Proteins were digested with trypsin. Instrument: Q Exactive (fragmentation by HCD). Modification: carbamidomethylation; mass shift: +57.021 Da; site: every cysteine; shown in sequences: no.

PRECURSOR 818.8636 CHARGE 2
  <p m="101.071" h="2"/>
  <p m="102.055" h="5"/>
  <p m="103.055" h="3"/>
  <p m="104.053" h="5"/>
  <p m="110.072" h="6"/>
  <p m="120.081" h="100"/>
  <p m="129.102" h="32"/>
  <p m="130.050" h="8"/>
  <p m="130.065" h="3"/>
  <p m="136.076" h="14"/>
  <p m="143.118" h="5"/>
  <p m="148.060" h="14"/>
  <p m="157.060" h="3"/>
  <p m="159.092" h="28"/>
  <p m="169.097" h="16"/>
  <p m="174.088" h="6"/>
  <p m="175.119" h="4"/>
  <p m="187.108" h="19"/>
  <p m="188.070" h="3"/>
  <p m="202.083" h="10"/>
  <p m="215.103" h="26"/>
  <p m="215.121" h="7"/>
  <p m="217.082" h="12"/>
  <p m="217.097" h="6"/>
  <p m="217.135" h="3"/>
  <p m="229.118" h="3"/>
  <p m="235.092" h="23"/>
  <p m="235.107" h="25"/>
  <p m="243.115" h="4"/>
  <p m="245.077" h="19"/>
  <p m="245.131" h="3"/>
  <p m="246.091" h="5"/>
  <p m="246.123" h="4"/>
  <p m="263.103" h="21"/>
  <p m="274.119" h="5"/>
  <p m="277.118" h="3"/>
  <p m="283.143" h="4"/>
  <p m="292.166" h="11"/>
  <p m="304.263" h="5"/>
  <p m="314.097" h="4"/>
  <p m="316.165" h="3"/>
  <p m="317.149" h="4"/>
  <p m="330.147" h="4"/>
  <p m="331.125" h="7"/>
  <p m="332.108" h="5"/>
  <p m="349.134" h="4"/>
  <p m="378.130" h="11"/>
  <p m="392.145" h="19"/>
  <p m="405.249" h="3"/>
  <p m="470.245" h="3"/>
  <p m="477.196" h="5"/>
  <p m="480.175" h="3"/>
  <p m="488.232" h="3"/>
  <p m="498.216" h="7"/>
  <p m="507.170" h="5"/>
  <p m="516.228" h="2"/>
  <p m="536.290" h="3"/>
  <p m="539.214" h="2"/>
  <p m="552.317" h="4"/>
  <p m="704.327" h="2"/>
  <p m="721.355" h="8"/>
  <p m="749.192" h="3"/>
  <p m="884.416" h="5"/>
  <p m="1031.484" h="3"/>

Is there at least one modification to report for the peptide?
No, there is none to report.

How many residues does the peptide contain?
It contains 13 residues.

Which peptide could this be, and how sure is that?
VDFDEFYKLMNSE (confidence 99%)

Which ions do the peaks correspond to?
| m/z | ion |
|---|---|
| 148.060 | y1 |
| 235.092 | y2 |
| 349.134 | y3 |
| 480.175 | y4 |
| 721.355 | y6 |
| 884.416 | y7 |
| 1031.484 | y8 |
| 215.103 | b2 |
| 477.196 | b4 |
| 130.050 | y1-H2O |
| 217.082 | y2-H2O |
| 331.125 | y3-H2O |
| 332.108 | y3-NH3 |
| 704.327 | y6-NH3 |
| 187.108 | a2 |
| 174.088 | int NS-CO |
| 202.083 | int NS |
| 217.135 | int LM-CO |
| 235.107 | int DF-CO |
| 245.077 | int DE |
| 245.131 | int LM |
| 246.091 | int MN |
| 263.103 | int DF |
| 277.118 | int EF |
| 292.166 | int YK |
| 378.130 | int DFD |
| 392.145 | int FDE |
| 405.249 | int YKL |
| 507.170 | int DFDE |
| 536.290 | int YKLM |
| 539.214 | int FDEF |
| 552.317 | int FYKL |
| 102.055 | immonium E |
| 104.053 | immonium M |
| 120.081 | immonium F |
| 136.076 | immonium Y |